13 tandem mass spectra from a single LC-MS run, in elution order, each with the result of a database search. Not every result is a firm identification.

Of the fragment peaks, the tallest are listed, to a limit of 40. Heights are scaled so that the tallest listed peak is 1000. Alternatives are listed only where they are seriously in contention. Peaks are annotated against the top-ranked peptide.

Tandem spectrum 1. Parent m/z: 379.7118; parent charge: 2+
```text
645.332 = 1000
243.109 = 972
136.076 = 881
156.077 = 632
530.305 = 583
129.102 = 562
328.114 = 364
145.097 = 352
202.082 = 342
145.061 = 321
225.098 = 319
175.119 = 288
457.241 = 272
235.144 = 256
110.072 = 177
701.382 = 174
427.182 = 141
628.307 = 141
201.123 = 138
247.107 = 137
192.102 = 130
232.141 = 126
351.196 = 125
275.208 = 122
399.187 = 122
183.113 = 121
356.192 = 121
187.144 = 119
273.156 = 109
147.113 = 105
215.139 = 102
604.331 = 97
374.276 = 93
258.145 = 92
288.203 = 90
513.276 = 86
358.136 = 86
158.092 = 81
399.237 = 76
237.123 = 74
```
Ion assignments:
- 175.119: y1 +R
- 645.332: y6
- 201.123: b2 +LS
- 513.276: b5 +PSQ
- 158.092: y1-NH3
- 628.307: y6-NH3
- 183.113: b2-H2O
Candidate: LSPSQAR
Reliability: 0.50
Alternative assignments: LLANDGR (prob. 0.10)
More than one sequence is compatible with the scan.

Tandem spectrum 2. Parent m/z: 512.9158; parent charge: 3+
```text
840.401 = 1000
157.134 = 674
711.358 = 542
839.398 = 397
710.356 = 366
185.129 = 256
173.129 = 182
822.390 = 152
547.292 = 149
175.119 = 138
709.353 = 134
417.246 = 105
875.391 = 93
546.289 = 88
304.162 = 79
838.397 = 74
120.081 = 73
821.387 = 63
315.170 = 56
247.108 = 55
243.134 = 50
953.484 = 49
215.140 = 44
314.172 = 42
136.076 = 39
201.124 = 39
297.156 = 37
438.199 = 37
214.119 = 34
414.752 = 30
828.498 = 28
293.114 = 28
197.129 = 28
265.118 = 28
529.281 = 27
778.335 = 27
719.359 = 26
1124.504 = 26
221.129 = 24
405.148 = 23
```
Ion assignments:
- 778.335: y6
- 875.391: y7 +P
- 438.199: y7^2
- 201.124: b2 +TV
- 315.170: b3 +N
- 297.156: b3-H2O
- 173.129: a2
- 120.081: imm F
- 136.076: imm Y
Candidate: TVNVTFPSDYHEK
Reliability: 0.90
Alternative assignments: none
Theoretical neutral mass: 1535.7256 Da
Probably co-isolated: ALEYEIER (2+), giving y1 175.119, b2 185.129, y2 304.162, b3 314.172, y3 417.246, y4 546.289, y5 709.353, b6 719.359, y6 838.397

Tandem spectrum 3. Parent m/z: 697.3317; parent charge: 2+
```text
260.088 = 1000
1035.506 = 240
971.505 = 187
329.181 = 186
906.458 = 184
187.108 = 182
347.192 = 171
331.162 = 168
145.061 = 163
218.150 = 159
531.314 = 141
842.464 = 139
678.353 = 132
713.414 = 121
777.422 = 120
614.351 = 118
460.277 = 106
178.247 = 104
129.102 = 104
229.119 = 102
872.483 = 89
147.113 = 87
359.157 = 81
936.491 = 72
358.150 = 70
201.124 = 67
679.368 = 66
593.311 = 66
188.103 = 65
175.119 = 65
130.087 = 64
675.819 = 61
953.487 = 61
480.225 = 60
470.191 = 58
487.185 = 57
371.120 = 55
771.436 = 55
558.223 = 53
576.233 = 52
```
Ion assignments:
- 147.113: y1 +K
- 218.150: y2 +A
- 347.192: y3 +E
- 460.277: y4 +I
- 531.314: y5 +A
- 678.353: y6 +M(+15.99)
- 777.422: y7 +V
- 906.458: y8 +E
- 1035.506: y9 +E
- 145.061: b2 +SG
- 260.088: b3 +D
- 359.157: b4 +V
- 129.102: y1-H2O
- 130.087: y1-NH3
- 201.124: y2-NH3
- 329.181: y3-H2O
- 614.351: y6-CH4SO
- 331.162: y6-NH3^2
- 842.464: y8-CH4SO
- 971.505: y9-CH4SO
- 470.191: b5-H2O
- 229.119: VE internal
Candidate: SGDVEEVM(+15.99)AIEAK
Reliability: 0.99
Alternative assignments: none
Theoretical neutral mass: 1392.6443 Da

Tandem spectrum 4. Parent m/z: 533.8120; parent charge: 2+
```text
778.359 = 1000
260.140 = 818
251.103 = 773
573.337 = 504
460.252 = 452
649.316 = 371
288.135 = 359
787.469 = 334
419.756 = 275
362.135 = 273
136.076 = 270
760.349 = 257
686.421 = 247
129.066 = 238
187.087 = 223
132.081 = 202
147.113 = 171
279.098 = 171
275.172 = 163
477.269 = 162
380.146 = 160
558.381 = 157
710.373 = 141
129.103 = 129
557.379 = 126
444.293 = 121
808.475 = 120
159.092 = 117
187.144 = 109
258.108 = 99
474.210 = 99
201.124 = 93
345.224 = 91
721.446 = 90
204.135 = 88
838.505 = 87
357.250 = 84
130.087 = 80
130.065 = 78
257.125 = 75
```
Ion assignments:
- 147.113: y1 +K
- 838.505: y8
- 419.756: y8^2
- 129.103: y1-H2O
- 130.087: y1-NH3
- 201.124: a2
Candidate: EVPAELPALK
Reliability: 0.60
Alternative assignments: none
Probably co-isolated: DYTLLGQAGK (2+), giving y2 204.135, y3 275.172, b2 279.098, b3 380.146, y5 460.252, y6 573.337, y7 686.421, y8 787.469

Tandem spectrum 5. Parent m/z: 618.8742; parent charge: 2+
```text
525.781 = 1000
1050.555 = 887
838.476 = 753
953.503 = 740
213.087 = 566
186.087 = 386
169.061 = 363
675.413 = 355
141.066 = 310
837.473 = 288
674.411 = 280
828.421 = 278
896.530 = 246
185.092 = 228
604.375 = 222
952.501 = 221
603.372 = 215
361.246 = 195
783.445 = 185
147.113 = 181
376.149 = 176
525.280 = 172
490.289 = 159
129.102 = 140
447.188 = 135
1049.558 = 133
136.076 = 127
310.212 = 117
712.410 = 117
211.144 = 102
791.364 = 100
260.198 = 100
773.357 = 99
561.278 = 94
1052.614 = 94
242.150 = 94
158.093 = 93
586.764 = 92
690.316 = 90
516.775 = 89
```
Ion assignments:
- 712.410: y7
- 783.445: y8 +A
- 896.530: y9 +L
- 1052.614: y11 +GV
- 242.150: b3 +IAG
- 158.093: y1-NH3
Candidate: IAGVLAANIAPAR
Reliability: 0.90
Alternative assignments: none
Theoretical neutral mass: 1235.7350 Da
Probably co-isolated: ANPDYALETLK (2+), giving y1 147.113, b2 186.087, y2 260.198, y3 361.246, y4 490.289, y5 603.372, y6 674.411, y7 837.473, y8 952.501

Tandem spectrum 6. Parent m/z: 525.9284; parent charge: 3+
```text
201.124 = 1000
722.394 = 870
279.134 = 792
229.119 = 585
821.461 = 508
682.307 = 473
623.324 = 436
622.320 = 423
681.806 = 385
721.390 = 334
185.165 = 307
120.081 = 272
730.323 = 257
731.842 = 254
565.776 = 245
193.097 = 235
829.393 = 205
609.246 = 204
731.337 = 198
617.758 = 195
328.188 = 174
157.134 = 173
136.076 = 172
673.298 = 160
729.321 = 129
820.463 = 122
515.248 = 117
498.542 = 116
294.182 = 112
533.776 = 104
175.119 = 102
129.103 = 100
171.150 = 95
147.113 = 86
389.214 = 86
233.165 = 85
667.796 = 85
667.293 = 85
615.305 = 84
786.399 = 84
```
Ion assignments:
- 147.113: y1 +K
- 389.214: y3 +NQ
- 786.399: y6 +M(+15.99)LH
- 515.248: y8^2 +GW
- 565.776: y9^2 +T
- 622.320: y10^2 +L
- 129.103: y1-H2O
- 722.394: y6-CH4SO
- 533.776: y9-CH4SO^2
- 120.081: imm F
Candidate: GGAFLTGWM(+15.99)LHNQK
Reliability: 0.90
Alternative assignments: none
Theoretical neutral mass: 1574.7664 Da

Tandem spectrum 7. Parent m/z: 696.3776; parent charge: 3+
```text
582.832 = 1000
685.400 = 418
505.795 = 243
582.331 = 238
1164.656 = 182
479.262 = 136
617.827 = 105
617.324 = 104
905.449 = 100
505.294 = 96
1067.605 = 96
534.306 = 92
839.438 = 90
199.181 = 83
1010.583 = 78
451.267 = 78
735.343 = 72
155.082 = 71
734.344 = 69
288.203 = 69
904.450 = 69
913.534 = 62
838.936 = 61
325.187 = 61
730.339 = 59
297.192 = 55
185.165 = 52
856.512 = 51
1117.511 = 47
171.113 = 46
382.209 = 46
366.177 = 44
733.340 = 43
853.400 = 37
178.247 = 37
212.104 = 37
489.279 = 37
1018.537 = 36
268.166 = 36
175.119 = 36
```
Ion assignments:
- 175.119: y1 +R
- 288.203: y2 +I
- 730.339: y6
- 1117.511: y11
- 838.936: y16^2
- 185.165: a2
- 839.438: y16^2 M+1
Candidate: LVPTPIVLHGSSGVPDDDIR
Reliability: 0.90
Alternative assignments: none
Theoretical neutral mass: 2086.1059 Da

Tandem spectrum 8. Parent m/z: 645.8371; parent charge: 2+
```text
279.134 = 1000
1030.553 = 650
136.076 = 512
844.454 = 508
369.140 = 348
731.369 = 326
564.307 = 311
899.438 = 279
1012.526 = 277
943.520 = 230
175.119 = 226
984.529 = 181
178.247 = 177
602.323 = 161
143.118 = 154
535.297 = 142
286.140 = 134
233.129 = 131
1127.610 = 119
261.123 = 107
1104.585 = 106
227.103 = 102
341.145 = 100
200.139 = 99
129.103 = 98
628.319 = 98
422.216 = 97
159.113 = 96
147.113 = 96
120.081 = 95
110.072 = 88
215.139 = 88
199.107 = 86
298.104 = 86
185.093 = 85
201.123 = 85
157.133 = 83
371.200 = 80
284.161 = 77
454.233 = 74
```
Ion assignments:
- 175.119: y1 +R
- 602.323: y5
- 731.369: y6 +E
- 844.454: y7 +L
- 943.520: y8 +V
- 1030.553: y9 +S
- 1127.610: y10 +P
- 564.307: y10^2
- 261.123: b2 +YP
- 233.129: a2
- 185.093: PS internal
- 284.161: PSV internal
- 136.076: imm Y
Candidate: YPSVLENLAER
Reliability: 0.99
Alternative assignments: none
Theoretical neutral mass: 1289.6616 Da

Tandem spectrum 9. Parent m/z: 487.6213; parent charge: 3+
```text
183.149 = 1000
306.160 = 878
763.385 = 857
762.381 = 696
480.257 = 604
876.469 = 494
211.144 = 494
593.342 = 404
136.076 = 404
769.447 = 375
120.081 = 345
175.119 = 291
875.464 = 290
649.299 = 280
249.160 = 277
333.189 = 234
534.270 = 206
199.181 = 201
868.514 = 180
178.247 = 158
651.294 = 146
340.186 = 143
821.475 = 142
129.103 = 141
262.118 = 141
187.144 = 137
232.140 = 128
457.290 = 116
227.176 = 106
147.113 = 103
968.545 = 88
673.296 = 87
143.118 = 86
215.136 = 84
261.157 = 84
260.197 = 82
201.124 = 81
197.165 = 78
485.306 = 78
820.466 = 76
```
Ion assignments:
- 175.119: y1 +R
- 232.140: y2 +G
- 333.189: y3 +T
- 480.257: y4 +F
- 593.342: y5 +L
- 769.447: b7
- 868.514: b8 +V
- 211.144: b2-NH3
- 120.081: imm F
Candidate: KVVLVDDVLFTGR
Reliability: 0.99
Alternative assignments: none
Theoretical neutral mass: 1459.8399 Da

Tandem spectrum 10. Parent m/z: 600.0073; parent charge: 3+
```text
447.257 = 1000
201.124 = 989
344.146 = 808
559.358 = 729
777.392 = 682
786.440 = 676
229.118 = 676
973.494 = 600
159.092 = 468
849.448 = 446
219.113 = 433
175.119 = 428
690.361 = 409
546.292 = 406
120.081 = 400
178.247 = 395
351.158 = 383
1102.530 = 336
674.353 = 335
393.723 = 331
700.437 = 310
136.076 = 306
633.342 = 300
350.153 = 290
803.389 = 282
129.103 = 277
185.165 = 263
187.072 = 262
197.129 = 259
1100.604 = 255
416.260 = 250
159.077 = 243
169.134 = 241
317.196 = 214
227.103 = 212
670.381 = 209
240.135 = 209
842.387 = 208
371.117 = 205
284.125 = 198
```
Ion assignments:
- 175.119: y1 +R
- 559.358: y5
- 670.381: b6
- 169.134: b3-H2O^2
- 690.361: b14-H2O^2
Candidate: KILDEAVAGDNIGTLLR
Reliability: 0.60
Alternative assignments: none

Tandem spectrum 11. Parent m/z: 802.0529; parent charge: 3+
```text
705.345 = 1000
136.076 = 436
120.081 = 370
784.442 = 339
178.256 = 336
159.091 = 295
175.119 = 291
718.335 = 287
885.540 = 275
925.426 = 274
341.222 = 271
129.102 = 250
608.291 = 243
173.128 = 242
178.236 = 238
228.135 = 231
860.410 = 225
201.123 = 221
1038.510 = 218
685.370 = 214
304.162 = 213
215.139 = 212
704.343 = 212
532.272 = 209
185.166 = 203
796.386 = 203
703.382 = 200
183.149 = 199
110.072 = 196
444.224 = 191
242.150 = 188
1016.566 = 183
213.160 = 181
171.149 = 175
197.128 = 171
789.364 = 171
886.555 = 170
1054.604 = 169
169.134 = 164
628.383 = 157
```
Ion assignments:
- 532.272: y5
- 718.335: y7 +GE
- 860.410: y9 +AA
- 213.160: b2 +VL
- 129.102: y1-H2O
- 185.166: a2
- 159.091: imm W
Candidate: VLEASGAELEWEVMAAGEGAQEK
Reliability: 0.60
Alternative assignments: none

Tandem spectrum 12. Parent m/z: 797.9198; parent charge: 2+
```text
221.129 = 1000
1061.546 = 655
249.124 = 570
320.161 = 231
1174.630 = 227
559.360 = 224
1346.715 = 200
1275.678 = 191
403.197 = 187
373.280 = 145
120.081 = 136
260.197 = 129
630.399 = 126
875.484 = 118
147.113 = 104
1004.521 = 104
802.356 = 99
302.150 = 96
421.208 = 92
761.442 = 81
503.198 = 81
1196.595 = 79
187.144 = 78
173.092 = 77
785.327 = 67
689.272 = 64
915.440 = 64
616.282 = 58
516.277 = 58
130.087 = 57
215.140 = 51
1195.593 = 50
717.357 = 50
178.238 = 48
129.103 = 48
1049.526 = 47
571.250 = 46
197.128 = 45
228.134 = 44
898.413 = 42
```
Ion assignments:
- 147.113: y1 +K
- 260.197: y2 +L
- 373.280: y3 +L
- 559.360: y4 +W
- 630.399: y5 +A
- 761.442: y6 +M
- 875.484: y7 +N
- 1004.521: y8 +E
- 1061.546: y9 +G
- 1174.630: y10 +L
- 1275.678: y11 +T
- 1346.715: y12 +A
- 249.124: b2 +TF
- 320.161: b3 +A
- 421.208: b4 +T
- 129.103: y1-H2O
- 130.087: y1-NH3
- 302.150: b3-H2O
- 403.197: b4-H2O
- 516.277: b5-H2O
- 221.129: a2
- 173.092: AT internal
- 187.144: TL-CO internal
- 197.128: TL-H2O internal
- 215.140: TL internal
- 120.081: imm F
Candidate: TFATLGENMAWLLK
Reliability: 0.99
Alternative assignments: none
Theoretical neutral mass: 1593.8225 Da

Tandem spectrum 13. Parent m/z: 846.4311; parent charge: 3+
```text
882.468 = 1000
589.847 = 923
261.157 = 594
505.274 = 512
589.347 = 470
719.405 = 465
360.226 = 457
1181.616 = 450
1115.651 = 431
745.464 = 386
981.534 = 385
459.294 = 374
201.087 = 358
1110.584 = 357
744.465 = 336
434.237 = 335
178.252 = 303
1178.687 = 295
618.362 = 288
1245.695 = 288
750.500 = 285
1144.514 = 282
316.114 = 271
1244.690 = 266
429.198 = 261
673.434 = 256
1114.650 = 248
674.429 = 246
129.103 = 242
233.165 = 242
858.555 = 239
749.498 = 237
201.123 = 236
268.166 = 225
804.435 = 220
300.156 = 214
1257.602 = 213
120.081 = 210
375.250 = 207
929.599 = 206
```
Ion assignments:
- 434.237: y4
- 505.274: y5 +A
- 618.362: y6 +L
- 719.405: y7 +T
- 882.468: y8 +Y
- 981.534: y9 +V
- 1110.584: y10 +E
- 1181.616: y11 +A
- 1144.514: b13
- 1257.602: b14 +L
- 300.156: VAE internal
Candidate: AGGLTAADDISDGLVAEVYTLATASR
Reliability: 0.90
Alternative assignments: none
Theoretical neutral mass: 2536.2657 Da

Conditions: The sample comes from Moorella thermoacetica ATCC 39073. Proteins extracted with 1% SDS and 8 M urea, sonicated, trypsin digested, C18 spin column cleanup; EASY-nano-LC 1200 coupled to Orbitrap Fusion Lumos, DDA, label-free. Proteolytic enzyme: trypsin. The instrument was Orbitrap Fusion Lumos, and the fragmentation method was HCD.